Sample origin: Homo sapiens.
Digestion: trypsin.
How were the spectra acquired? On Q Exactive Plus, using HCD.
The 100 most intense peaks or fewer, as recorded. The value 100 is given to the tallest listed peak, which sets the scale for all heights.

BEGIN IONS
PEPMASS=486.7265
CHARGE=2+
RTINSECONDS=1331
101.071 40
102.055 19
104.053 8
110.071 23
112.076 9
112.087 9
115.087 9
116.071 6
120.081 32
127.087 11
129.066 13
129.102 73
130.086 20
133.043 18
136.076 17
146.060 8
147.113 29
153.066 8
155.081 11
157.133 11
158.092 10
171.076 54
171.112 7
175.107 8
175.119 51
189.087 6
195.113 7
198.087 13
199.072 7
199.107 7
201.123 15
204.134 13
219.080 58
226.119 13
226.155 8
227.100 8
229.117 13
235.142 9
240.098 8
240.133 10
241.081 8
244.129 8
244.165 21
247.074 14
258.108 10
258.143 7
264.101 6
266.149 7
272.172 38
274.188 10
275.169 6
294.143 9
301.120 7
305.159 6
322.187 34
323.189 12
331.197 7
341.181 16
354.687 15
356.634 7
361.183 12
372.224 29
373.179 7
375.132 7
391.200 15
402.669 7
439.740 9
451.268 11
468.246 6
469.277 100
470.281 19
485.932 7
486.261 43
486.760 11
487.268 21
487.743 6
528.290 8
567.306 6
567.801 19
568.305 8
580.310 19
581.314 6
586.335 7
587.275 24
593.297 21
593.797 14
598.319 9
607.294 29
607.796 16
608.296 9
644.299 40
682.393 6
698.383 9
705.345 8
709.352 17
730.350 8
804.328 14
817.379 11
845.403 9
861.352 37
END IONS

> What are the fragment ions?
Q immonium (101.07); E immonium (102.06); M immonium (104.05); y1-H2O (129.10); y1-NH3 (130.09); y1 (147.11); y2 (204.13); a2 (219.08); PAG internal (226.12); y5^2+ (235.14); b2 (247.07); y3-NH3 (258.14); PPA internal (266.15); y3 (275.17); y7-H2O^2+ (354.69); y4 (372.22); b3 (375.13); y5 (469.28); y5 M+1 (470.28); y6-H2O (580.31); y6-H2O M+1 (581.31); y6 (598.32); y7-NH3 (709.35)

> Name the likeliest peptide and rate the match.
DMQEPPAGK
Confidence in the match: very high, 99%
Runners-up: none found

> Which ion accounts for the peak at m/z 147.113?
m/z 147.113, ion y1, the last residue (K), charge 1+.

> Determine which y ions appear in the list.
y1, y2, y3, y4, y5 and y6.